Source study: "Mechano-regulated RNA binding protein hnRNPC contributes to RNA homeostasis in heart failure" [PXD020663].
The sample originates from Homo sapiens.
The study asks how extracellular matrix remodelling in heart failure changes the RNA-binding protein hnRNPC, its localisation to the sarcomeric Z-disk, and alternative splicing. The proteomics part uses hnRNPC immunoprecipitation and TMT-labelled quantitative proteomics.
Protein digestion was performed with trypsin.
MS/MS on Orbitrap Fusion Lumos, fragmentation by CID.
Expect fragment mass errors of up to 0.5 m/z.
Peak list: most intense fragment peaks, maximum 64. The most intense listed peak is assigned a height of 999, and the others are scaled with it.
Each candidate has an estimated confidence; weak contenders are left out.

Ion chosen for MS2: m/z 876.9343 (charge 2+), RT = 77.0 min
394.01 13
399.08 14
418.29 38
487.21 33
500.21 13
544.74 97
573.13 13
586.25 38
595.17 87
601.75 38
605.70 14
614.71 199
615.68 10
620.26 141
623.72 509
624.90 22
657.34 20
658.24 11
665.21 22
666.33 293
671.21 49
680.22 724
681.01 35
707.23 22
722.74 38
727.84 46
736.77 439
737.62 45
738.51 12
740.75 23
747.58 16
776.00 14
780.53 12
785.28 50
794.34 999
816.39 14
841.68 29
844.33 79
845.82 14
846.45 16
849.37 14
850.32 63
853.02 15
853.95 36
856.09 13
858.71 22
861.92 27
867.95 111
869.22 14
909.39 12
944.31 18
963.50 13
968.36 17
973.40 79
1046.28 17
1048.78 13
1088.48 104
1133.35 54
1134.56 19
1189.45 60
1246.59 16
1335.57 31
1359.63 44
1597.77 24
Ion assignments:
- 665.21: y6+
- 1133.35: y10+
- 1335.57: y12+
- 418.29: b1+
- 620.26: b3+
- 707.23: b4+
- 844.33: b5+
- 973.40: b6+
- 1088.48: b7+
- 544.74: b7++
- 1189.45: b8+
- 595.17: b8++
- 623.72: b9++
- 1359.63: b10+
- 680.22: b10++
- 736.77: b11++
- 794.34: b12++
- 487.21: b2-H2O+
- 614.71: b9-H2O++
- 867.95: prec-H2O++
Leading candidate: (tmtpro)-ISDSHEDTGILDF - 99%
PTMs: a TMTpro tag on the N-terminus
Formula: C70[13C]7H118N16[15N]2O28
Calculated mass: 1751.8538 Da
Share of listed intensity explained: 75%
Cleavages seen: 11 of 12
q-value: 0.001
Protein match: Myosin-binding protein C, cardiac-type (MYBPC3, Q14896)
Residues: 283-295
Species: Homo sapiens
Observed mass: 1751.854 Da